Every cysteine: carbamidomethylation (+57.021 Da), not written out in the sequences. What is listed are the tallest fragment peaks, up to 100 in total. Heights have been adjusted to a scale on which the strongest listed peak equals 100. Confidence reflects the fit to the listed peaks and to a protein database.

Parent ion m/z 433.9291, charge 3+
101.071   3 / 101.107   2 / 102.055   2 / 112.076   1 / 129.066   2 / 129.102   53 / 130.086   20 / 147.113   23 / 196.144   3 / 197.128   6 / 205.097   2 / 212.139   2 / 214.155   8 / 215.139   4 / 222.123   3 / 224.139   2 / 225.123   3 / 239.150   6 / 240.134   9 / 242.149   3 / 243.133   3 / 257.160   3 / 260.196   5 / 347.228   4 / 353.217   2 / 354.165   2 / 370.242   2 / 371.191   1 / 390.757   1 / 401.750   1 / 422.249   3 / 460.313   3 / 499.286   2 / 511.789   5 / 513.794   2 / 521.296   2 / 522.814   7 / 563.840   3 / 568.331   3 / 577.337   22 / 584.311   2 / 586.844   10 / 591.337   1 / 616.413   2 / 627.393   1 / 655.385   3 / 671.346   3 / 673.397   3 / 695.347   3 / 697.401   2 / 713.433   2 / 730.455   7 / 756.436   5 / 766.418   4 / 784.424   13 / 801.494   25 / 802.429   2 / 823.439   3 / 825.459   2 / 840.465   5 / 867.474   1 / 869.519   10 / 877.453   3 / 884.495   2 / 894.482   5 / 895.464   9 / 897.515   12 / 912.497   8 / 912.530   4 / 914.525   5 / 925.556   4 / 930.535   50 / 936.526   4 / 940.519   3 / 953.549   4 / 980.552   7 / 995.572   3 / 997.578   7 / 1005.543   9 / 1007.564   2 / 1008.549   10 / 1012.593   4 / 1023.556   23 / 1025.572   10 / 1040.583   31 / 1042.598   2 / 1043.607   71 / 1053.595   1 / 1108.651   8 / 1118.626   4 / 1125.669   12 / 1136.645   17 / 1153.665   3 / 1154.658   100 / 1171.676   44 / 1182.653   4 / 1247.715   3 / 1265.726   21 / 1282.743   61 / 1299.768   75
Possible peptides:
* KQLEANRLSLK: 99%
Modifications: none | Bond coverage: 10 of 10 | Precursor neutral mass: 1298.765 Da | Residues the ladder does not order: none
Identified fragments: 101.07 -> Q immonium | 101.11 -> a1 | 102.06 -> E immonium | 129.10 -> y1-H2O | 130.09 -> y1-NH3 | 147.11 -> y1 | 214.16 -> internal-QL-CO | 215.14 -> internal-LE-CO | 225.12 -> internal-LE-H2O | 239.15 -> b2-H2O | 240.13 -> b2-NH3 | 242.15 -> internal-QL | 243.13 -> internal-LE | 257.16 -> b2 | 260.20 -> y2 | 347.23 -> y3 | 353.22 -> b3-NH3 | 370.24 -> b3 | 371.19 -> internal-QLE | 460.31 -> y4 | 499.29 -> b4 | 511.79 -> b9-H2O++ | 568.33 -> b10-H2O++ | 577.34 -> b10++ | 616.41 -> y5 | 713.43 -> y6-NH3 | 730.46 -> y6 | 801.49 -> y7 | 823.44 -> b7-NH3 | 840.47 -> b7 | 912.53 -> y8-H2O | 925.56 -> a8 | 930.54 -> y8 | 936.53 -> b8-NH3 | 953.55 -> b8 | 1012.59 -> a9 | 1023.56 -> b9-NH3 | 1040.58 -> b9 | 1125.67 -> a10 | 1136.65 -> b10-NH3 | 1153.67 -> b10 | 1154.66 -> y10-NH3 | 1171.68 -> y10 | 1299.77 -> parent

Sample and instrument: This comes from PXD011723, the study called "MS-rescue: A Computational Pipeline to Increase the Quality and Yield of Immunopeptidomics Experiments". Organism: Homo sapiens. Sample details: strain: Jurkat; material: cells; health: T-cell acute lymphoblastic leukemia; treatment: lysis with Triton X-100; dose: 0.113% (w/v); detergent concentration: high relative to critical micelle concentration; extract: HLA class I immunoprecipitation (W6/32); fraction: pooled odd fractions. Digestion enzyme: none used. The measurements were made on Orbitrap Fusion Lumos.